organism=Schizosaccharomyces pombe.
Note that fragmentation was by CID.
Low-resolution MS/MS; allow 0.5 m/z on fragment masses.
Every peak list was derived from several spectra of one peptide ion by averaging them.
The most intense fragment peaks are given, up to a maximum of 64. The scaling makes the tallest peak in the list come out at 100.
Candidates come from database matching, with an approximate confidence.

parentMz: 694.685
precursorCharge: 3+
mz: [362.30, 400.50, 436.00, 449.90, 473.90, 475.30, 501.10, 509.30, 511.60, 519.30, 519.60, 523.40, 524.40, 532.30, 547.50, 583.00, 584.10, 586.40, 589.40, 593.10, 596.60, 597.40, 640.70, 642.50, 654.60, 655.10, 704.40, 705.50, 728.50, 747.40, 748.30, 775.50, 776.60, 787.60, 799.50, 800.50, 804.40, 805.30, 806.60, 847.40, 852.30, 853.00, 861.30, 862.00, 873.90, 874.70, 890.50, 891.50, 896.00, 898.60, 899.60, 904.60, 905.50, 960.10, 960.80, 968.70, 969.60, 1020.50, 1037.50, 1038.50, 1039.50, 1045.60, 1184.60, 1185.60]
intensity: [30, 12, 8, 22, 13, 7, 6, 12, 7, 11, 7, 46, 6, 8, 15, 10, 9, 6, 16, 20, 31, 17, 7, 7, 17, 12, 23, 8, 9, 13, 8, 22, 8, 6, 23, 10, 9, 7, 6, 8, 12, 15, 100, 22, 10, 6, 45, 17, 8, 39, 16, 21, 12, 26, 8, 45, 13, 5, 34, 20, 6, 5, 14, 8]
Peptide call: GFRGNPVAVFFDADNLSQK
Match confidence: firm, 99%
Chemical formula: C94H140N26O28
Backbone bonds with an ion: 13 of 18
Source protein: Antisense-enhancing sequence 1 (aes1, Q8NIL3)
Residues whose order the peaks leave open: G1-N5, P6-V7
Peak identities:
- 362.30: y3
- 475.30: y4
- 589.40: y5
- 704.40: y6
- 775.50: y7
- 890.50: y8
- 1037.50: y9
- 519.30: y9(2+)
- 1184.60: y10
- 593.10: y10(2+)
- 642.50: y11(2+)
- 532.30: b5
- 728.50: b7
- 799.50: b8
- 400.50: b8(2+)
- 898.60: b9
- 449.90: b9(2+)
- 1045.60: b10
- 523.40: b10(2+)
- 596.60: b11(2+)
- 654.60: b12(2+)
- 747.40: b14(2+)
- 804.40: b15(2+)
- 904.60: b17(2+)
- 968.70: b18(2+)
- 1020.50: y9-NH3
- 861.30: b16(2+) or y16(2+)
- 705.50: y6 iso1
- 776.60: y7 iso1
- 800.50: b8 iso1
- 891.50: y8 iso1
- 899.60: b9 iso1
- 1038.50: y9 iso1
- 1185.60: y10 iso1